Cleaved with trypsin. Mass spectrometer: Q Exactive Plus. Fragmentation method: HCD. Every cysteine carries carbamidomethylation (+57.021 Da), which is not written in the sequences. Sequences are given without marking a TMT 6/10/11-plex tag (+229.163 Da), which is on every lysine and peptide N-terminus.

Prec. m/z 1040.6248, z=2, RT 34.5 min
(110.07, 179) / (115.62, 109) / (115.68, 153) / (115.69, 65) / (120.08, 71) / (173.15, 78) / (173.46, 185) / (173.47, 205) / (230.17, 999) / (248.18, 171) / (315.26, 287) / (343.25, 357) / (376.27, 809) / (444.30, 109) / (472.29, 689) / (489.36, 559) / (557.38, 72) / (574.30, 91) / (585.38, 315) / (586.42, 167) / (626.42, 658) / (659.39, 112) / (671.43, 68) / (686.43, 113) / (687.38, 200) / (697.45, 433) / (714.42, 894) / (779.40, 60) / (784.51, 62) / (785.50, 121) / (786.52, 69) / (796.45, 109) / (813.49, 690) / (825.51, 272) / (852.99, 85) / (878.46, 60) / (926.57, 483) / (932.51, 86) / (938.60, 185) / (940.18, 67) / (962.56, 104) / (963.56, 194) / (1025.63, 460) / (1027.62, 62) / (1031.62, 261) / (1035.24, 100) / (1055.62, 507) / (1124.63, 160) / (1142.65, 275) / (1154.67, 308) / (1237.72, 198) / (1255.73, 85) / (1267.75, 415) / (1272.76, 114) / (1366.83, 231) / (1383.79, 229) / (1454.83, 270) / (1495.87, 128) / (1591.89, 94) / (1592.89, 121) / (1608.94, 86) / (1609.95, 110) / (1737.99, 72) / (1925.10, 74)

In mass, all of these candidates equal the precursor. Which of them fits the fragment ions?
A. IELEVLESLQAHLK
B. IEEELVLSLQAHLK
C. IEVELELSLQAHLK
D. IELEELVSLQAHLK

Which one? A, IELEVLESLQAHLK. Tally of matched b and y ions: 27 for A, 19 for B, 21 for C and 23 for D.

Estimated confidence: 99%
Labelled peaks: H immonium 110.07; cleaved tag 230.17; a1 315.26; b1 343.25; y1 376.27; a2 444.30; b2 472.29; y2 489.36; a3 557.38; b3 585.38; y3 626.42; a4 686.43; y4 697.45; b4 714.42; b12^2 796.45; b5 813.49; y5 825.51; b13^2 852.99; b6 926.57; y6 938.60; y7 1025.63; a7 1027.62; precursor-H2O^2 1031.62; b7 1055.62; b8-H2O 1124.63; b8 1142.65; y8 1154.67; b9-H2O 1237.72; b9 1255.73; y9 1267.75; y10 1366.83; b10 1383.79; b11 1454.83; y11 1495.87; b12 1591.89; b12 isotope 1592.89; y12 1608.94; y12 isotope 1609.95; y13 1737.99